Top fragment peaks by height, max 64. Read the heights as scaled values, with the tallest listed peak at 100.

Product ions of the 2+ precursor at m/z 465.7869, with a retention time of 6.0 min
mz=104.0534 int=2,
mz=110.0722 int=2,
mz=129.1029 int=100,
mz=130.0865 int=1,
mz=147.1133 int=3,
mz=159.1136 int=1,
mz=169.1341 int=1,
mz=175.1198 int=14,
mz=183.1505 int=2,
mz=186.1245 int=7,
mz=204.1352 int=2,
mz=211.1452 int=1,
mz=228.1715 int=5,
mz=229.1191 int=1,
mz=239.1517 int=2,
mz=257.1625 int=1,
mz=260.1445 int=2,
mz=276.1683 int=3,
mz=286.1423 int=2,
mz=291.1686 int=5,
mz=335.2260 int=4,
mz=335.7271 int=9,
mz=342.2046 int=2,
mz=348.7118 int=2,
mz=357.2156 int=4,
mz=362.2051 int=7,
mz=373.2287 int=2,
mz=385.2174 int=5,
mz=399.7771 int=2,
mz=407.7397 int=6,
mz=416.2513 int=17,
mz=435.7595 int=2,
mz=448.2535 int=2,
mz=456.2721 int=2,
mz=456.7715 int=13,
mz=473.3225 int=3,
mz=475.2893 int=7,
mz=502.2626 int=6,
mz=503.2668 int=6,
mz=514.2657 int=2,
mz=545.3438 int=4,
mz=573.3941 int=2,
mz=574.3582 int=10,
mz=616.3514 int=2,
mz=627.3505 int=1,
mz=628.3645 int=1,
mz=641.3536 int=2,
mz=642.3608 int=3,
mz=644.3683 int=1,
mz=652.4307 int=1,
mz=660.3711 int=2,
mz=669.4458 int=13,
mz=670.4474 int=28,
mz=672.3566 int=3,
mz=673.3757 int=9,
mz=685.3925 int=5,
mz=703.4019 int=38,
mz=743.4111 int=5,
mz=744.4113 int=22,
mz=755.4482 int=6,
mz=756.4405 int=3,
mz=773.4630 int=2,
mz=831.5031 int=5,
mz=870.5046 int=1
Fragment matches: 147.11 [y1], 204.14 [y2], 291.17 [y3], 362.21 [y4], 475.29 [y5], 574.36 [y6], 703.40 [y7], 831.50 [y8], 416.25 [y8^2+], 228.17 [b2], 357.22 [b3], 129.10 [y1-H2O], 130.09 [y1-NH3], 186.12 [y2-H2O], 685.39 [y7-H2O], 407.74 [y8-NH3^2+], 211.15 [b2-NH3], 342.20 [internal EVL]
First choice: VKEVLASGK, probability 99%
Mods: none; Theoretical neutral mass: 929.5546 Da; Share of listed intensity explained: 53%; Source protein: Integrator complex subunit 11 (DEACI_2884, A0A8S0XZ37); Order not fixed by the main ion series: none

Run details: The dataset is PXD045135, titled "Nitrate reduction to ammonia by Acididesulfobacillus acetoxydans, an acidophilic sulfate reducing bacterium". The origin of the sample is Acididesulfobacillus acetoxydans. Sample details: strain: DSM 29876; material: cells; medium: anoxic basal medium with glycerol and yeast extract; time: mid-exponential phase; treatment: nitrate as electron acceptor (20 mM nitrate). Protease for the digest: trypsin. Setup: Orbitrap Exploris 480, HCD.